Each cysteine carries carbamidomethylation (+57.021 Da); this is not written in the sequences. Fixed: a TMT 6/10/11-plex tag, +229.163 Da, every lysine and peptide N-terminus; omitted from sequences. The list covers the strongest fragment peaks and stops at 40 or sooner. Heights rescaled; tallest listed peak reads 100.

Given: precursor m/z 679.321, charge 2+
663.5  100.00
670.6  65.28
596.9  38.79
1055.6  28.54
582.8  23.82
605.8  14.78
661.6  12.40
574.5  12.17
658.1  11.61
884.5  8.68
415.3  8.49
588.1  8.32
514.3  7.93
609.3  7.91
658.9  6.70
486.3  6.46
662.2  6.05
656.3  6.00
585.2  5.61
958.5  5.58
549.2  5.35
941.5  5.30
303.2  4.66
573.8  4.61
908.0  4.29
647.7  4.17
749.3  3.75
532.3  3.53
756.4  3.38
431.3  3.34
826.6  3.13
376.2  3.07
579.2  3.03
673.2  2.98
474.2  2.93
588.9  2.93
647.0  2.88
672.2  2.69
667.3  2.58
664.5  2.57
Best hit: SYEFQGNHF (confidence 0.99)
Formula: C60[13C]4H85N14[15N]O18
Calculated monoisotopic mass: 1356.6302 Da
Intensity explained: 38%
Bond coverage: 6 of 8
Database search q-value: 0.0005
Observed mass: 1356.627 Da
Cleavage: one end was not made by the enzyme
Stretches of unproven order: S1-E3
Annotated peaks: y2 at 303.2, y4 at 474.2, y6 at 749.3, b3 at 609.3, b4 at 756.4, b5 at 884.5, b6 at 941.5, b7 at 1055.6, b8^2 at 596.9, y5-17 at 585.2, p-18^2 at 670.6

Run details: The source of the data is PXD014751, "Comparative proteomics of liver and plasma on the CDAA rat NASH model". Biological source: Rattus norvegicus. Sample conditions: strain: Han Wistar (RjHan:WI); time: 12 weeks on diet; diet: CDAA and CSAA animals mixed in one TMT plex. The protein sample was treated with trypsin for digestion. Spectra from Orbitrap Fusion Lumos, fragmentation method CID. Fragment masses are of low resolution, good to about 0.5 m/z.